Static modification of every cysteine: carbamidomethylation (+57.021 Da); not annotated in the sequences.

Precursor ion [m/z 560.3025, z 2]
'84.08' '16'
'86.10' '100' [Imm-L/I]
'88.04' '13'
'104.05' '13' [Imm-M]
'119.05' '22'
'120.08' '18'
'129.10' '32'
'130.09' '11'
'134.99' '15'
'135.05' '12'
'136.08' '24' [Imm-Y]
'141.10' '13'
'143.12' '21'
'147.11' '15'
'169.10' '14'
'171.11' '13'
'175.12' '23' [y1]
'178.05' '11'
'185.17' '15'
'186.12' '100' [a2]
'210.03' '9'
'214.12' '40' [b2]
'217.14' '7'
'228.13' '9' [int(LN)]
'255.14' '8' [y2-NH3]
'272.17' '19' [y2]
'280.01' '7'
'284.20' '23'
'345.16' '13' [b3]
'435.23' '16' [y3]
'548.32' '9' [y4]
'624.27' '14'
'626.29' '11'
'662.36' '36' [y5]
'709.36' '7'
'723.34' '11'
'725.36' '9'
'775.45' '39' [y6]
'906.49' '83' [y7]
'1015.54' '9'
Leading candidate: NVMLNIYPR - high, 99%
Mods: none
Molecular formula: C50H82N14O13S
Cleavages seen: 7 of 8
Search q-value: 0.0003
Source protein: Exosome complex component SKI6 (SKI6, P46948)
Taxon: Saccharomyces cerevisiae
Order not fixed by the main ion series: N1-V2

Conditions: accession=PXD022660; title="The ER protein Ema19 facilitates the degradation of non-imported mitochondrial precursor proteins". The study's record names Chlamydomonas reinhardtii and Saccharomyces cerevisiae. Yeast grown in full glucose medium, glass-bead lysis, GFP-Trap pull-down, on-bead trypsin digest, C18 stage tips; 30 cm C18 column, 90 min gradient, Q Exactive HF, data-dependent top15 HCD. The sample: material: cell lysate; medium: full medium with 2% glucose; extract: GFP-Trap co-immunoprecipitation, on-bead tryptic digest. Proteins were subjected to digestion with trypsin. The spectra were recorded on Q Exactive HF. Where isotope peaks gave a fragment's charge, it was converted to its singly charged m/z.